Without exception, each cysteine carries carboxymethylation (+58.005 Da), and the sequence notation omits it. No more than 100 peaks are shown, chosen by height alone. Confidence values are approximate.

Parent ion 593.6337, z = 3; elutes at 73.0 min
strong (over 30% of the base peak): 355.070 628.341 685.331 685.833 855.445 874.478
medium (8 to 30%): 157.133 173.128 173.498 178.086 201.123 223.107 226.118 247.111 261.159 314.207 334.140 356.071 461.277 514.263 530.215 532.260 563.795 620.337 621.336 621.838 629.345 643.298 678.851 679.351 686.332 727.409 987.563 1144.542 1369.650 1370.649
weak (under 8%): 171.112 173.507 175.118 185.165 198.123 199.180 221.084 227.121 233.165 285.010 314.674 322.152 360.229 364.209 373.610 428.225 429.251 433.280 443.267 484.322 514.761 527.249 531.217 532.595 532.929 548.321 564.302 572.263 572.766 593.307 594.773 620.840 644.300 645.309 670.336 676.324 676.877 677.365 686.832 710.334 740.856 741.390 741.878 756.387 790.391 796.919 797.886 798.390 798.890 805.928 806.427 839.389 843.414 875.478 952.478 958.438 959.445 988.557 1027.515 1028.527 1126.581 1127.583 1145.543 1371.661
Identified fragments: a2 at 157.133, y1 at 175.118, y5(2+) at 322.152, y4 at 530.215, y4 isotope at 531.217, y14(3+) at 532.260, y14(3+) isotope at 532.595, y14(3+) 2nd isotope at 532.929, y5 at 643.298, y5 isotope at 644.300, y12-18(2+) at 676.324, y12(2+) at 685.331, y12(2+) isotope at 685.833, y12(2+) 2nd isotope at 686.332, y12(2+) 3rd isotope at 686.832, y13-17(2+) at 740.856, y6 at 756.387, y14(2+) at 797.886, y14(2+) isotope at 798.390, y14(2+) 2nd isotope at 798.890, y7 at 843.414, y8 at 958.438, y8 isotope at 959.445, y10 at 1144.542, y10 isotope at 1145.543, y12 at 1369.650, y12 isotope at 1370.649, y12 2nd isotope at 1371.661
First choice: ALPQPQSVN[Deamidated]SLLGCHR
Reliability: 0.99
Close rivals: none
PTMs: deamidation on N9
Calculated monoisotopic mass: 1777.8781 Da
Error: +0.6 ppm
Bond coverage: 9 of 15
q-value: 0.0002

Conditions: The sample was taken from Sus scrofa. Sample conditions: material: vocal fold; treatment: native (not decellularized). Enzyme: trypsin. Acquisition was done on Orbitrap Fusion.